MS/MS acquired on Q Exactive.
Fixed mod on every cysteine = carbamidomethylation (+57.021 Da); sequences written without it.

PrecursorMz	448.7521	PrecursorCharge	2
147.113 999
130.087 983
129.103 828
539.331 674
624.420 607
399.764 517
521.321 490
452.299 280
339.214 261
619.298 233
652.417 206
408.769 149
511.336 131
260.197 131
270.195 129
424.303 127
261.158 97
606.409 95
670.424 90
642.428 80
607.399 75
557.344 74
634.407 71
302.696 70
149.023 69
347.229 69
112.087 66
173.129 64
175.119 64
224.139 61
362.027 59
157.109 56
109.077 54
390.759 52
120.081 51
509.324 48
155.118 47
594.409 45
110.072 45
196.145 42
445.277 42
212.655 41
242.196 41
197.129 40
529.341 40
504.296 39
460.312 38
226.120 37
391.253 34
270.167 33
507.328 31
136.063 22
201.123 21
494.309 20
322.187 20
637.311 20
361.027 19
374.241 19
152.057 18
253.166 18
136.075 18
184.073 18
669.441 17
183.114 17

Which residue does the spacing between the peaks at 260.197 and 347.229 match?
For a gap of 87.032, the match is serine (S), with residue mass 87.032.

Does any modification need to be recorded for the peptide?
Yes, it is modified: phosphorylation on S3.

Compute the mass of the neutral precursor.
Take the m/z, subtract 1.00728, multiply what remains by 2, and you get 895.490 Da.

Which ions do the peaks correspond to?
y1 +K 147.113, y2 +L 260.197, y3 +S 347.229, y4 +L 460.312, b2 +RL 270.195, b5 +S[Phospho]LS 637.311, y1-H2O 129.103, y1-NH3 130.087, y5-H3PO4 529.341, y6-H3PO4 642.428, b2-NH3 253.166, b3-H3PO4 339.214, b4-H3PO4 452.299, b5-H3PO4 539.331, b5-H2O 619.298, b5-H3PO4 2+ 270.167, b6-H3PO4 652.417, a2 242.196, parent-H3PO4 2+ 399.764, int. LS-CO 173.129, int. LS-H2O 183.114, int. LS 201.123, imm R-NH3 112.087

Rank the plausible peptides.
RLS[Phospho]LSLK (confidence 99%)